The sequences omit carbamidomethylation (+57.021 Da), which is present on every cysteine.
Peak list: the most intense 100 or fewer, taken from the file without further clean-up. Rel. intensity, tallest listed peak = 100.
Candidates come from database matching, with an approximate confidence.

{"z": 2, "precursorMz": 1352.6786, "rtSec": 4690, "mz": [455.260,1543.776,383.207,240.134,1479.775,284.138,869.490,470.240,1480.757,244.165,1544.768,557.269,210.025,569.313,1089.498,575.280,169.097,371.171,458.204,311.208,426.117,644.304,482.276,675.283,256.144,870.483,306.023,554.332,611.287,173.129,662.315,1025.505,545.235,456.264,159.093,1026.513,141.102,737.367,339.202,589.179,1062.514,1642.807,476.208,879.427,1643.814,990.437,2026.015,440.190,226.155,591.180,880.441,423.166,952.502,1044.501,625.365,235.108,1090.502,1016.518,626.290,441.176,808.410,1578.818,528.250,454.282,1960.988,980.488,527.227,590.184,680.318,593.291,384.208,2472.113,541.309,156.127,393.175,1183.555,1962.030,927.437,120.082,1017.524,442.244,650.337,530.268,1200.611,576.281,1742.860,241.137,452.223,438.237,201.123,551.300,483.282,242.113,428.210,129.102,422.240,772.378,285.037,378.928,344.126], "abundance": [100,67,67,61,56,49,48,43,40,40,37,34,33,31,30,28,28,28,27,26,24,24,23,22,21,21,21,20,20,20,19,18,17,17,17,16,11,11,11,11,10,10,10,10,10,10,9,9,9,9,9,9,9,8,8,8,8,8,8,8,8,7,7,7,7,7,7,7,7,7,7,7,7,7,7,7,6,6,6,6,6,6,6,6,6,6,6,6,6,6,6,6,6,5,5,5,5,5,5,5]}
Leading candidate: SFGTTVSPWVVPMDALM[+15.9949]PFAVPNPK - 95%
Mods: oxidation on M17 | Calculated mass: 2703.3441 Da | Error: -0.5 ppm | Share of listed intensity explained: 44% | Bond coverage: 12 of 24 | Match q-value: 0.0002 | From protein: Fumarylacetoacetase (FAH, P16930) | Taxon: Homo sapiens | Precursor neutral mass: 2703.343 Da | Order not shown by the fragments: S1-F2, G3-T4, T5-V6, P8-V10, P12-L16, P18-F19, P22-N23, P24-K25
Annotation: 244.165 (y2), 455.260 (y4), 554.332 (y5), 625.365 (y6), 869.490 (y8), 1016.518 (y9), 1543.776 (y14), 772.378 (y14 2+), 1642.807 (y15), 235.108 (b2), 393.175 (b4), 593.291 (b6), 680.318 (b7), 1062.514 (b10), 129.102 (y1-H2O), 226.155 (y2-H2O), 438.237 (y4-NH3), 476.208 (b5-H2O), 575.280 (b6-H2O), 662.315 (b7-H2O), 1044.501 (b10-H2O), 344.126 (PMD internal), 371.171 (SPW internal), 383.207 (PWV internal), 470.240 (VSPW internal), 482.276 (PWVV internal), 528.250 (PMDAL internal), 675.283 (PMDALM[+15.9949] internal), 120.082 (imm(F)), 159.093 (imm(W)), 384.208 (PWV internal isotope), 456.264 (y4 isotope), 483.282 (PWVV internal isotope), 576.281 (b6-H2O isotope), 1017.524 (y9 isotope), 1544.768 (y14 isotope), 1643.814 (y15 isotope)

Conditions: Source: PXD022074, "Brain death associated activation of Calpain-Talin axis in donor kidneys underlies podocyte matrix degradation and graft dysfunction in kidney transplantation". Species sampled: Homo sapiens. Conditions of this sample: run type: fraction series; material: kidney cortex biopsy, pooled; fraction: gel slice 15. The protease used was trypsin. These spectra were measured on Q Exactive HF.